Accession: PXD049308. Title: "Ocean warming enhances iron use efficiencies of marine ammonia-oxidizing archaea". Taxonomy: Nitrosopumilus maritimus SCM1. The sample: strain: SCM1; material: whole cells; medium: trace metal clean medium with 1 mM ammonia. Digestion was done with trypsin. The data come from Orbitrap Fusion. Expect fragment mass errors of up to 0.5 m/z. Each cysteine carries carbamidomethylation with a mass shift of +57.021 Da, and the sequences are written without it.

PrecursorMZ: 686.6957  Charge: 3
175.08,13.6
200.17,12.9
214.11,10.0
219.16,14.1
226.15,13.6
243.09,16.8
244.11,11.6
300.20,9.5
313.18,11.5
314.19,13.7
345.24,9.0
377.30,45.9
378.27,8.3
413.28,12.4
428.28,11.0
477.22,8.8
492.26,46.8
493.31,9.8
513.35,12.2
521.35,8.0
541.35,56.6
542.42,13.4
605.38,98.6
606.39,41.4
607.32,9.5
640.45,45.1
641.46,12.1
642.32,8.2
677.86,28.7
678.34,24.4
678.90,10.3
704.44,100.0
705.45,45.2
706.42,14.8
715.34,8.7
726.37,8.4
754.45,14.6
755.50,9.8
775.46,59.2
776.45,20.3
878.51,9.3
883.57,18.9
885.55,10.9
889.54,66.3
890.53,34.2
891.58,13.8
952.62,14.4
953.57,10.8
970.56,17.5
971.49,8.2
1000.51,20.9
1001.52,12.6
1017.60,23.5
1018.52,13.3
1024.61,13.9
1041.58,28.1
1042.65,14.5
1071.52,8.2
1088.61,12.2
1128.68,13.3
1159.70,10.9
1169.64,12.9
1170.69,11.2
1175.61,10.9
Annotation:
* 175.08 = y1
* 200.17 = a2
* 377.30 = y3
* 378.27 = y3 M+1
* 428.28 = b4
* 492.26 = y4
* 493.31 = y4 M+1
* 521.35 = b10^2
* 541.35 = b5
* 542.42 = b5 M+1
* 605.38 = y5
* 606.39 = y5 M+1
* 640.45 = b6
* 641.46 = b6 M+1
* 677.86 = b13^2
* 704.44 = y6
* 705.45 = y6 M+1
* 754.45 = b7
* 775.46 = y7
* 776.45 = y7 M+1
* 883.57 = b8
* 889.54 = y8
* 890.53 = y8 M+1
* 970.56 = b9
* 971.49 = b9 M+1
* 1000.51 = y9-17
* 1001.52 = y9-17 M+1
* 1017.60 = y9
* 1018.52 = y9 M+1
* 1041.58 = b10
* 1042.65 = b10 M+1
* 1088.61 = y10
* 1169.64 = b11
* 1170.69 = b11 M+1
* 1175.61 = y11
Hits:
- KVEAIVNESAQNAVIDAMR | 99%
Modified residues: none
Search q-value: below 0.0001
Species: Nitrosopumilus maritimus